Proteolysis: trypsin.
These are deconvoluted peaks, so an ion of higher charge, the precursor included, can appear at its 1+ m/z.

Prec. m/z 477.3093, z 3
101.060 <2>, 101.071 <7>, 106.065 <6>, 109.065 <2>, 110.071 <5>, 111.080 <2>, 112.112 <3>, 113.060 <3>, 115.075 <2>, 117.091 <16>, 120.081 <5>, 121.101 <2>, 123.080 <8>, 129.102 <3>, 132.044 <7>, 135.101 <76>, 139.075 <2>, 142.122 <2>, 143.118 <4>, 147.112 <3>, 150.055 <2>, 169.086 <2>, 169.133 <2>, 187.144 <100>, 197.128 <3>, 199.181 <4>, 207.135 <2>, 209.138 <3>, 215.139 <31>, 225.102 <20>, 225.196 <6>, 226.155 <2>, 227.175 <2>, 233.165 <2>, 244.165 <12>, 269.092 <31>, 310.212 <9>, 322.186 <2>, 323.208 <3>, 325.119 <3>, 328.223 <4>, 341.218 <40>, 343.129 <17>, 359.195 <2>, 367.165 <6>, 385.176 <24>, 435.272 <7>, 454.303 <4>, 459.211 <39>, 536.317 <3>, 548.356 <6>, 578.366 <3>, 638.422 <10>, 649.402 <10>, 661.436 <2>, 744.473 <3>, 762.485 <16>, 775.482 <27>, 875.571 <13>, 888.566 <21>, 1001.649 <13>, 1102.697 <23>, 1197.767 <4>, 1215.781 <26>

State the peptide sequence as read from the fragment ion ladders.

The precursor is at m/z 477.3093, its charge is 3+, and its neutral mass is 1428.906 Da.

y ladder, read from the C-terminal end, beginning with water plus a proton (19.018):
y1 147.112: +128.094 = K
y2 244.165: +97.053 = P
y3 341.218: +97.053 = P
y4 454.303: +113.085 = L/I
y6 638.422: +184.119 = a gap that fits A + L/I (order open)
y7 775.482: +137.060 = H
y8 888.566: +113.084 = L/I
y9 1001.649: +113.083 = L/I
y10 1102.697: +101.048 = T
y11 1215.781: +113.084 = L/I
How far from the last y ion to MH+? 214.13 = a gap that fits L/I + T (order open)

b ladder (N-terminus first), start = proton (1.007):
b2 215.139: +214.132 = a gap that fits L/I + T (order open)
b3 328.223: +113.084 = L/I

Combined: [214.132]LTLLH[184.119]LPPK. These steps give only the mass of each gap. L is written for L/I.

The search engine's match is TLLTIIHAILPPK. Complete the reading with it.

TL weighs 214.132, for the gap of 214.132.
AI weighs 184.121, for the gap of 184.119.
The whole peptide comes to 1428.907 Da, against 1428.906 measured.

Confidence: near certain, 99%
Annotation:
147.11 → y(1)
244.17 → y(2)
341.22 → y(3)
454.30 → y(4)
638.42 → y(6)
775.48 → y(7)
888.57 → y(8)
1001.65 → y(9)
1102.70 → y(10)
1215.78 → y(11)
215.14 → b(2)
328.22 → b(3)
129.10 → y(1)-18
226.16 → y(2)-18
323.21 → y(3)-18
1197.77 → y(11)-18
197.13 → b(2)-18
310.21 → b(3)-18
187.14 → a(2)
199.18 → LL-28 internal
227.18 → LL internal
322.19 → IHA internal
435.27 → IIHA internal
110.07 → Imm-H